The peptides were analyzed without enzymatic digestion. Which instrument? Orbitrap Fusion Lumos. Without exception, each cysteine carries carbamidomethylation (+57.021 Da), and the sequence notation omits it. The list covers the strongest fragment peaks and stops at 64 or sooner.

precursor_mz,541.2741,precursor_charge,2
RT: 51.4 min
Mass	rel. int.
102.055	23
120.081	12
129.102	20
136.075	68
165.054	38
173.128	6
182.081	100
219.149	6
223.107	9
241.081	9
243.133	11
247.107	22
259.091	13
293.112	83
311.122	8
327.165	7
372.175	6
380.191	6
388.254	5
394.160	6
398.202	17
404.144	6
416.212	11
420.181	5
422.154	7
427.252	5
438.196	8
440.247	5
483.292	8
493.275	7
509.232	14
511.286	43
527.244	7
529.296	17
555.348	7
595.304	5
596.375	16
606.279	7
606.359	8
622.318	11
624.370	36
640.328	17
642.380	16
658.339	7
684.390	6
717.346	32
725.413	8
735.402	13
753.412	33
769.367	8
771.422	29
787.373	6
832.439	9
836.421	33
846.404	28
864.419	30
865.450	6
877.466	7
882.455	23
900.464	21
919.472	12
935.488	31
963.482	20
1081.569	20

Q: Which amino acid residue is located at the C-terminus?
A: Residue: tyrosine (Y).

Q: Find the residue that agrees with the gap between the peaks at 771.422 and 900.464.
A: A residue mass of 129.043, that of glutamate (E), matches the observed gap of 129.042.

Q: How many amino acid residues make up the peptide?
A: Residues: 9.

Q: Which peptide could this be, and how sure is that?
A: ESKALLEEY (prob. 0.99)

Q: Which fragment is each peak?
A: a1 102.06 | immonium Y 136.08 | y1 182.08 | internal EE-H2O 241.08 | internal LE 243.13 | internal EE 259.09 | y2-H2O 293.11 | y2 311.12 | b3-H2O 327.17 | internal LEE 372.18 | b4-H2O 398.20 | b4 416.21 | y3-H2O 422.15 | internal ALLE 427.25 | b5-H2O 511.29 | b5 529.30 | b6-H2O 624.37 | b6 642.38 | b7-H2O 753.41 | b7 771.42 | b8-H2O 882.46 | b8 900.46

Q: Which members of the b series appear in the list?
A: b4, b5, b6, b7 and b8.